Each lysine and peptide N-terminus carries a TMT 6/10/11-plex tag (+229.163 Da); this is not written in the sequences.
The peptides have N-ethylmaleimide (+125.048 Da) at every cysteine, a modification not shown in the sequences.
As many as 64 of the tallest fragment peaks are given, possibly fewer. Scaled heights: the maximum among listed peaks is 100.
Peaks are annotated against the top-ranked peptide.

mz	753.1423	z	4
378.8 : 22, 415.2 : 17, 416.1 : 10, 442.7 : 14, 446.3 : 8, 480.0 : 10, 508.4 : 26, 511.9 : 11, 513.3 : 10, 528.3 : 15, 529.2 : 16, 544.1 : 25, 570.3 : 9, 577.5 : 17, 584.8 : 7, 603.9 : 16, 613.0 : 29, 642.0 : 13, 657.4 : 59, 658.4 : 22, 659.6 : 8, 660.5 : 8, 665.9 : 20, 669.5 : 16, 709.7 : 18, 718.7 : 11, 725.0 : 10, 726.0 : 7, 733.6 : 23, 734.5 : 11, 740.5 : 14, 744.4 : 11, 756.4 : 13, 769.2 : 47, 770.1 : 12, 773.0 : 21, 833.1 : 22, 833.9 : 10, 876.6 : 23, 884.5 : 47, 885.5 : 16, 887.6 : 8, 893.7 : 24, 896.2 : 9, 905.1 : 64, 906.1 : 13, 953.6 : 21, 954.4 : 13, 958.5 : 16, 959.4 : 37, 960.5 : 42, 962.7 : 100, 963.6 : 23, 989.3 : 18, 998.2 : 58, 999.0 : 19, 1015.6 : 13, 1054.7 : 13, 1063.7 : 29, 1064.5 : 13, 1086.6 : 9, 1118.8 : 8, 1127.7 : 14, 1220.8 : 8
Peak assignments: 511.9 -> y7++, 513.3 -> y2, 544.1 -> b3, 570.3 -> y3, 577.5 -> y8++, 584.8 -> y14+++, 613.0 -> y9++, 657.4 -> b4, 658.4 -> b4 M+1, 665.9 -> y17+++, 669.5 -> y10++, 756.4 -> b5, 769.2 -> y12++, 773.0 -> b13++, 833.1 -> y13++, 876.6 -> y14++, 884.5 -> b6, 885.5 -> b6 M+1, 893.7 -> b15++, 905.1 -> y15++, 962.7 -> y16++, 998.2 -> y17++, 1015.6 -> b7, 1063.7 -> y18++, 1086.6 -> b8, 1127.7 -> y19++, 1220.8 -> b21++
What it could be:
  ENALVQMADGSQAQLAMSHLN(deam)GHK (90%)
Modifications: deamidation on N21
Formula: C121[13C]8H211N35[15N]2O41S2
Error: +6.2 ppm
Explained intensity: 57%
Cleavages seen: 17 of 23
Protein match: Polypyrimidine tract-binding protein 1 (Ptbp1, P17225)
Taxon: Mus musculus
Precursor neutral mass: 3008.540 Da

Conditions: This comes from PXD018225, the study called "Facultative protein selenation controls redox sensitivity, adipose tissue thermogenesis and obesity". Derived from Mus musculus. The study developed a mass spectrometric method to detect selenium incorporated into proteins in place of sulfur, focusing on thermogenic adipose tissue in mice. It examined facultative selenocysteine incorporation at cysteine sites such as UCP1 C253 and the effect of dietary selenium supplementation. The peptides come from proteins digested with trypsin. Run on LTQ Orbitrap Velos, fragmented with CID. Fragment tolerance: 0.5 m/z.